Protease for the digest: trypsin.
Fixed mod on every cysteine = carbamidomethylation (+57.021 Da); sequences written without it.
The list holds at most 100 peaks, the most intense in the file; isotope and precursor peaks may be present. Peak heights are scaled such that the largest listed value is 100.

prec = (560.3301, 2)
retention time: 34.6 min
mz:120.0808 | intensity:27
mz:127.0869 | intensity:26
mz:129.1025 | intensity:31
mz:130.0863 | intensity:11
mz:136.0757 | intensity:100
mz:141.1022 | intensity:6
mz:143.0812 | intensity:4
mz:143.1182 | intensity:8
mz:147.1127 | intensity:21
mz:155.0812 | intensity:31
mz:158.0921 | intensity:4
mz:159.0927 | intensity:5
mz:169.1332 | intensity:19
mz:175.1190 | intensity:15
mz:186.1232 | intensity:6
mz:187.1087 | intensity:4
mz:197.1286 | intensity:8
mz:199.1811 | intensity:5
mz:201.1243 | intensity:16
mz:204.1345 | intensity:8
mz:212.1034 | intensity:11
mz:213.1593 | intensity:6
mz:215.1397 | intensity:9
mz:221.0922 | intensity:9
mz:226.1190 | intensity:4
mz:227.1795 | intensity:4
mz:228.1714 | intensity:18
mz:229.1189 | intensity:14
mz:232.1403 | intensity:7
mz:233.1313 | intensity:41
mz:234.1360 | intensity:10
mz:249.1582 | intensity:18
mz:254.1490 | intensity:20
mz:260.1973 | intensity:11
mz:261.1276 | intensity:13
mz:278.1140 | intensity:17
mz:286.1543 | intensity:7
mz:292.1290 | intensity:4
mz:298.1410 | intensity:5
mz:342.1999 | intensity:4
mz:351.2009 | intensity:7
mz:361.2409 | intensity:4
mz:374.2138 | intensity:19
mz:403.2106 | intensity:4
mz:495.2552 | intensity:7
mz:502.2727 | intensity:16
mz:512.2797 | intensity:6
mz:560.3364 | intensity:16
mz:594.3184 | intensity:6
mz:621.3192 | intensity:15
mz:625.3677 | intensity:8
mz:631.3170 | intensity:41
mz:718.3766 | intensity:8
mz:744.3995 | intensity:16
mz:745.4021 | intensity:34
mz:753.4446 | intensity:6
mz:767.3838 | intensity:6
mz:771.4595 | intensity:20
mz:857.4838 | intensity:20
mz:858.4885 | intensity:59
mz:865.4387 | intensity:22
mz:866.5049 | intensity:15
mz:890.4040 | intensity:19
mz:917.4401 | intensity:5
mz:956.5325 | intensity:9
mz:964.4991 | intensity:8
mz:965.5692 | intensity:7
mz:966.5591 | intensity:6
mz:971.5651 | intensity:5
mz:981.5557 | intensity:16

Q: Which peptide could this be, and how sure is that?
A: GPVLQLHDLK - secure

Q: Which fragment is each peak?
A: 129.1025 (y1-H2O); 155.0812 (b2); 127.0869 (a2); 147.1127 (y1); 254.1490 (b3); 866.5049 (y7); 130.0863 (y1-NH3); 260.1973 (y2); 956.5325 (b9-NH3); 625.3677 (y5); 965.5692 (y8); 495.2552 (y4-NH3); 512.2797 (y4)
Looks chimeric with: M[+15.9949]ILLEVNNR, 2+, precursor 559.31. Ions: 175.1190 (y1); 261.1276 (b2); 502.2727 (y4); 631.3170 (y5); 744.3995 (y6); 857.4838 (y7)